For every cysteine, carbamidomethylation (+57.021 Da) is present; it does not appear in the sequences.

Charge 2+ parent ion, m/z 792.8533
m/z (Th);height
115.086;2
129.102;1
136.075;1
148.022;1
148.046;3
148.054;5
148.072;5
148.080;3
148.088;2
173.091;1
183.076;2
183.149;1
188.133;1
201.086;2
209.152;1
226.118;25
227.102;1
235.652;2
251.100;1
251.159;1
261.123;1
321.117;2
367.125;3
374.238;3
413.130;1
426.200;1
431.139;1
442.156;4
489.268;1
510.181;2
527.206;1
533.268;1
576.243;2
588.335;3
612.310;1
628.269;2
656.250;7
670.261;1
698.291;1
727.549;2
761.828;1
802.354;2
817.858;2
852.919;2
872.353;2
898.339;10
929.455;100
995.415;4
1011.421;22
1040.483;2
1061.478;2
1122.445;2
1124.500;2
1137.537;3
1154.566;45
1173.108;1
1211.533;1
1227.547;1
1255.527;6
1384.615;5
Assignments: 929.455 y9; 1154.566 y11; 226.118 PQ internal; 656.250 b6; 1384.615 y13; 374.238 y4; 1137.537 y11-17; 588.335 y6; 510.181 b5-18; 183.076 b2-18; 1040.483 y10-17; 201.086 b2; 431.139 b4; 413.130 b4-18; 173.091 a2; 489.268 y5; 227.102 PE internal; 129.102 y1-18
Top hit: EAS[+27.9949]DPQPEDVDGGLK (about even)
Observed mass: 1583.692 Da

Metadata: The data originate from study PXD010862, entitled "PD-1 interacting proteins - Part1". This sample is of Mus musculus origin. Protease used: trypsin. Note that the instrument was Orbitrap Fusion Lumos. Multiply charged fragments may be listed at their singly charged m/z, since the data were charge-deconvoluted.